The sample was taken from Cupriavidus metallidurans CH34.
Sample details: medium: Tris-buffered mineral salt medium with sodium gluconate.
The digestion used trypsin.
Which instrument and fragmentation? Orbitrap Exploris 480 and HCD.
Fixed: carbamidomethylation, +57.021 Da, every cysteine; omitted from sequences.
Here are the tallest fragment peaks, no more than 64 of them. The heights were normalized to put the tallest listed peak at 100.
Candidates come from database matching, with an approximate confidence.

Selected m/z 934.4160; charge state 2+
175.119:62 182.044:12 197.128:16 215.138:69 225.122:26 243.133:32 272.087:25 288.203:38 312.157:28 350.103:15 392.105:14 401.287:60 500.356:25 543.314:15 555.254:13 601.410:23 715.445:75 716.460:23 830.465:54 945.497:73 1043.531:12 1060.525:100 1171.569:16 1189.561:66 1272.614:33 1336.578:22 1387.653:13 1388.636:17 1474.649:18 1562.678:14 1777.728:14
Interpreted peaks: 175.119 = y1 | 288.203 = y2 | 401.287 = y3 | 500.356 = y4 | 601.410 = y5 | 715.445 = y7 | 830.465 = y8 | 945.497 = y9 | 1060.525 = y10 | 1189.561 = y11 | 243.133 = b2 | 1171.569 = y11-H2O | 225.122 = b2-H2O | 312.157 = b3-H2O | 215.138 = a2 | 350.103 = int. SDM(ox)
Interpretation: ELSSDM(ox)EDDDGGTVLLR - 0.99
Modified residues: oxidation on M6
Monoisotopic mass: 1866.8153 Da
Explained intensity: 74%
Bonds covered: 11 of 16
Protein: DNA repair protein RecN (recN, Q1LPP2)
Location: 82-98
Precursor neutral mass: 1866.817 Da
Order not shown by the fragments: E1-L2, S3-M6